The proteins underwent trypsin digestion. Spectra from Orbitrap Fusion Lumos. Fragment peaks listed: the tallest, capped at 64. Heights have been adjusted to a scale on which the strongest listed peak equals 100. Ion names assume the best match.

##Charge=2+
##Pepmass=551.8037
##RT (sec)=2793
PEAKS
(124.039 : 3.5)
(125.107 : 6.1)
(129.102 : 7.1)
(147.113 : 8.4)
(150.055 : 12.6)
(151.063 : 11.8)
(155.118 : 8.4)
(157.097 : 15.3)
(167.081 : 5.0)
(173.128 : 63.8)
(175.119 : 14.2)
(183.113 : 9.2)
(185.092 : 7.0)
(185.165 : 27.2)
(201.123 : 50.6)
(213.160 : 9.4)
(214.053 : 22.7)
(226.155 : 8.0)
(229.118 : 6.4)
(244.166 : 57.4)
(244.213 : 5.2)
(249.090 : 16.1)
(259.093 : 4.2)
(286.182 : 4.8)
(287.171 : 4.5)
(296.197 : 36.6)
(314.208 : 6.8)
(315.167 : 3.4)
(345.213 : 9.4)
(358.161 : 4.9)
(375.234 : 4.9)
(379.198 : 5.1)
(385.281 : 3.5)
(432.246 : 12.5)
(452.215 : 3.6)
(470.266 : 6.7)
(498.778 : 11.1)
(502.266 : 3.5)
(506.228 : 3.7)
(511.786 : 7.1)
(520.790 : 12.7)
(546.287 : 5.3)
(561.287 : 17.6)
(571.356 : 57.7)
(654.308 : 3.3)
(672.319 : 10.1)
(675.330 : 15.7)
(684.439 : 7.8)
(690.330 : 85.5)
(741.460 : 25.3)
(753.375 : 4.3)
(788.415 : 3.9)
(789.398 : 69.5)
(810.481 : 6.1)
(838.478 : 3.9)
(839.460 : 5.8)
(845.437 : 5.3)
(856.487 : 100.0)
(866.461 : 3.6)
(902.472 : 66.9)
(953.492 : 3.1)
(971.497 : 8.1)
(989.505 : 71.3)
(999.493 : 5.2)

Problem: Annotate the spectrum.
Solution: 129.102 is y1-H2O; 147.113 is y1; 173.128 is a2; 183.113 is b2-H2O; 185.165 is int(LV-CO); 201.123 is b2; 213.160 is int(LV); 226.155 is y2-H2O; 229.118 is int(VE); 244.166 is y2; 259.093 is int(EE); 296.197 is b3-H2O; 314.208 is b3; 345.213 is y3; 358.161 is int(VEE); 432.246 is y4; 561.287 is y5; 672.319 is y6-H2O; 690.330 is y6; 789.398 is y7; 971.497 is y9-H2O

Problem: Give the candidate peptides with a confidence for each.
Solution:
1) LSLVEESTPK (99%)

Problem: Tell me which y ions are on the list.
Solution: y1, y2, y3, y4, y5, y6 and y7.